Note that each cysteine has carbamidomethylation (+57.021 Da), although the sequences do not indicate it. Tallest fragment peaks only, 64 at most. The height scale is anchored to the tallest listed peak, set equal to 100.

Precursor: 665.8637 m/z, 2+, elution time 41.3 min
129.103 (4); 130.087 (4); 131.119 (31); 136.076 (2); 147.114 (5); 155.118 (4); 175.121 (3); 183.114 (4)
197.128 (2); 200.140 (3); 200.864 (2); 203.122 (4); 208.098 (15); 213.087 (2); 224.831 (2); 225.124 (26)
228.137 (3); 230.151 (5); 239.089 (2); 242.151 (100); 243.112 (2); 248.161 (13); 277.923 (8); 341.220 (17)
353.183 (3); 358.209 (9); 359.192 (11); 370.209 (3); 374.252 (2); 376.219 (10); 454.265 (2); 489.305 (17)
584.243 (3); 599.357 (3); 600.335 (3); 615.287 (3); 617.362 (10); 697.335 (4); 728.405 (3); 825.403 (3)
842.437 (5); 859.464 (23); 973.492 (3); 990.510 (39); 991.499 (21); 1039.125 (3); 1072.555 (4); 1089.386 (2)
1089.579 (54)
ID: LQVMNQQLQTK
Est. probability: 0.99
Chemical formula: C56H99N17O18S
Monoisotopic mass: 1329.7075 Da
Precursor mass error: +4.0 ppm
Matched intensity: 76%
Source protein: Engulfment and cell motility protein 3 (ELMO3, Q96BJ8)
Position in protein: 220-230
Taxon: Homo sapiens
Explained peaks: 129.103 y1-H2O | 130.087 y1-NH3 | 147.114 y1 | 200.140 internal QV-CO | 225.124 b2-NH3 | 228.137 internal QV | 230.151 y2-H2O | 242.151 b2 | 243.112 internal NQ | 248.161 y2 | 341.220 b3 | 358.209 y3-H2O | 359.192 y3-NH3 | 370.209 internal QQL | 376.219 y3 | 489.305 y4 | 599.357 y5-H2O | 600.335 y5-NH3 | 617.362 y5 | 697.335 b6-NH3 | 728.405 y6-NH3 | 825.403 b7-NH3 | 842.437 y7-NH3 | 859.464 y7 | 973.492 y8-NH3 | 990.510 y8 | 1072.555 y9-NH3 | 1089.579 y9

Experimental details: Origin (species): Homo sapiens. The data were collected using HCD fragmentation.